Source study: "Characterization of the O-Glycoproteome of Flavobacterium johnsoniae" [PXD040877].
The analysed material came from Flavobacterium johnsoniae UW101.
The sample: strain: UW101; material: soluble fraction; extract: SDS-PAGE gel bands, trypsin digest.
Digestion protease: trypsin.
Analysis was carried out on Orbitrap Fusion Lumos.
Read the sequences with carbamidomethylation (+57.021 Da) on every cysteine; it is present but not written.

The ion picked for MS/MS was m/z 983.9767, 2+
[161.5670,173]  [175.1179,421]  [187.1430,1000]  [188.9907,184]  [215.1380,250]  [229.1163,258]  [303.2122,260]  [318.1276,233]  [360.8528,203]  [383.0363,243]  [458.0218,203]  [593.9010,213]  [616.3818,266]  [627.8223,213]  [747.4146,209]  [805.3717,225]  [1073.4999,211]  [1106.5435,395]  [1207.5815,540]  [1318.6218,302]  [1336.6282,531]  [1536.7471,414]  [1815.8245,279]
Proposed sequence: TISETVETTEEW[+15.9949]IEKR (0.70) / anything else (0.30)
Identified fragments:
| m/z | ion |
|---|---|
| 175.1179 | y_1 |
| 303.2122 | y_2 |
| 747.4146 | y_5 |
| 1106.5435 | y_8 |
| 1207.5815 | y_9 |
| 1336.6282 | y_10 |
| 1536.7471 | y_12 |
| 215.1380 | b_2 |
| 1318.6218 | y_10-H2O |
| 1073.4999 | b_10-H2O |
| 187.1430 | a_2 |
| 229.1163 | int(VE) |
| 318.1276 | int(SET) |